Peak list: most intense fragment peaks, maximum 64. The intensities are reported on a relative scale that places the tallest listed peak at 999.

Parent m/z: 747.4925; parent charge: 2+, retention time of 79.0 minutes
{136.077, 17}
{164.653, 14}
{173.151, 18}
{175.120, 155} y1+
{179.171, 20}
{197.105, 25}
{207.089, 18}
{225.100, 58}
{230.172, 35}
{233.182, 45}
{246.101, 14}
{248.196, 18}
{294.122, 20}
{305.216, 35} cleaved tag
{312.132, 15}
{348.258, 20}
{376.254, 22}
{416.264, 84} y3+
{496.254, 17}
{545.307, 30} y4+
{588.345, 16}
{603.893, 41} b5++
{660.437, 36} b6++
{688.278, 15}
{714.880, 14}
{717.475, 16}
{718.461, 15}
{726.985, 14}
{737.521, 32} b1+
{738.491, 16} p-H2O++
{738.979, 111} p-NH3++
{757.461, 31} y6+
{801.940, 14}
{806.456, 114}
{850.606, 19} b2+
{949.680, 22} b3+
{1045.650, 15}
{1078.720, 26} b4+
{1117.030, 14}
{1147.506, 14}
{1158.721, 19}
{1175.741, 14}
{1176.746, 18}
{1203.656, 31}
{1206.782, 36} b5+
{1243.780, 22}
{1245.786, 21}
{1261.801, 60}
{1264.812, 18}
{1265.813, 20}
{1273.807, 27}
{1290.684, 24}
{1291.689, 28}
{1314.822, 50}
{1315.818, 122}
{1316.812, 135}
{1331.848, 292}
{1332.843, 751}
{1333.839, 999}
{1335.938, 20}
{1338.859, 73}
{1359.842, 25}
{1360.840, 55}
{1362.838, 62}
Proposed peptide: [TMTpro]-K[TMTpro]LVEQLR
Estimated confidence: 0.99
Could also be: none close
Formula: C55[13C]14H122N14[15N]4O17
Calculated mass: 1492.9586 Da
Error: +7.9 ppm
Share of listed intensity explained: 16%
Bond coverage: 6 of 6
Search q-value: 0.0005
Protein's organism: Mus musculus
Residues whose order the peaks leave open: none

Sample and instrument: Species sampled: Mus musculus. The sample: run type: fraction series; material: hippocampus; fraction: 15. The digest was prepared with trypsin. Acquisition details: instrument Orbitrap Exploris 480, fragmentation HCD.